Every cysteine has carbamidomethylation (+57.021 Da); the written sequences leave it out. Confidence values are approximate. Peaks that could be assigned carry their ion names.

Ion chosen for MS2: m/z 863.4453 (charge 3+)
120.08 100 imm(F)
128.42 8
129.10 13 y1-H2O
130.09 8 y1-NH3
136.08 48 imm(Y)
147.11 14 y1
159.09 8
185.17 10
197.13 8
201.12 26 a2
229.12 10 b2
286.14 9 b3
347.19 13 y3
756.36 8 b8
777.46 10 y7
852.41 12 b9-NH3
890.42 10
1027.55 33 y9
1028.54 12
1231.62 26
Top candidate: DLGADNGLIGQFGVGFYSAFLVAEK
Match probability: 90%
Mods: none
Chemical formula: C120H178N28O36
Precursor mass error: +7.0 ppm
Intensity explained: 79%
Backbone bonds with an ion: 7 of 24
Precursor neutral mass: 2587.314 Da

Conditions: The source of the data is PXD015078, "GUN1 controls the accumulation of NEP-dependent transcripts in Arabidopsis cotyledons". Taxonomy: Arabidopsis thaliana. Protein digestion was performed with trypsin. MS used: Q Exactive.